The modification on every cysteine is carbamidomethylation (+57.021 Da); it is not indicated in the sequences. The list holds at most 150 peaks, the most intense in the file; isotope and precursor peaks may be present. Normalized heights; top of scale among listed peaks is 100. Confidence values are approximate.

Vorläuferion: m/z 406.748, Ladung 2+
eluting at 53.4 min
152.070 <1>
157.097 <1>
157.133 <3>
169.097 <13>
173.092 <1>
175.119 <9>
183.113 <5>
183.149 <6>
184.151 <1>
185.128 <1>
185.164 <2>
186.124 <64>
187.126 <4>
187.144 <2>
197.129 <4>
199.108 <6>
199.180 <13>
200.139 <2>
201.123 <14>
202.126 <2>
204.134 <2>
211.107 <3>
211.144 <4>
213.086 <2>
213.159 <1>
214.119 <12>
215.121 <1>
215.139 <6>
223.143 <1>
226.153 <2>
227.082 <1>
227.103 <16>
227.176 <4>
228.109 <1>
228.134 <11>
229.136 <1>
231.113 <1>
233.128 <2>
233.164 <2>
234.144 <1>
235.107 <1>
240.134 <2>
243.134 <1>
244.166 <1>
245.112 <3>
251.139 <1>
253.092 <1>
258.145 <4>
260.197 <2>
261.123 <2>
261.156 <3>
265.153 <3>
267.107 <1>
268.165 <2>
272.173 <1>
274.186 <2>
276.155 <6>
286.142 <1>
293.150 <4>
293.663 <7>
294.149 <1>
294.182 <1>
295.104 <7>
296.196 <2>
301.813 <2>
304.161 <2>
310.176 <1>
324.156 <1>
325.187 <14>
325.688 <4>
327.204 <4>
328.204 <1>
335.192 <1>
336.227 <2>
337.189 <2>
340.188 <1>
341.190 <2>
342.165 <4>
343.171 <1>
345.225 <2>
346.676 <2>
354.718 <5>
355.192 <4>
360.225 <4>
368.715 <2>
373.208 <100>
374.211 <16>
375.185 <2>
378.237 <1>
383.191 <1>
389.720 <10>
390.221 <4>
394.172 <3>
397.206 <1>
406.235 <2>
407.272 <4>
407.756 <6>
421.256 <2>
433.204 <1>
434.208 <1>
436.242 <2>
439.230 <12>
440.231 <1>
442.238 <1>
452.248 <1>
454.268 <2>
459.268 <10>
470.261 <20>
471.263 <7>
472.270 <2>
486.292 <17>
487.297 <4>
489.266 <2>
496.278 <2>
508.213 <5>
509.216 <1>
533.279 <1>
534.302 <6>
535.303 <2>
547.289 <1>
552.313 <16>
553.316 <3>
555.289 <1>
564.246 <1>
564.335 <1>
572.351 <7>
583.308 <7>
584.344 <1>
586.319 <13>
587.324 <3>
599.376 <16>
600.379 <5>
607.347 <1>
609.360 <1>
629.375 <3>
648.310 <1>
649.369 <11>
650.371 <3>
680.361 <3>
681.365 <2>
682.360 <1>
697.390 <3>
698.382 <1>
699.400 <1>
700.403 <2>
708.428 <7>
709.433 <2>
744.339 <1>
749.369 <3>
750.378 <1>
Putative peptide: NVLIPEK, probability 75%
Explained peaks: 186.124 a2, 187.126 a2 iso1, 214.119 b2, 215.121 b2 iso1, 258.145 y2-H2O, 276.155 y2, 310.176 b3-NH3, 327.204 b3, 328.204 b3 iso1, 340.188 int(IPE), 373.208 y3, 374.211 y3 iso1, 486.292 y4, 487.297 y4 iso1, 599.376 y5, 600.379 y5 iso1

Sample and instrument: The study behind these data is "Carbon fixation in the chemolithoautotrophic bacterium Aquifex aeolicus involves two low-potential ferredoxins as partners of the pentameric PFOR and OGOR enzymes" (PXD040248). Sample source (organism): Aquifex aeolicus. Recorded for this sample: strain: VF5; material: cells; medium: SME mineral medium with thiosulfate under H2/CO2; time: late exponential phase; extract: total protein extract (5% SDS), S-Trap digestion. For digestion, trypsin was used. Precursors were fragmented using HCD; instrument: Q Exactive.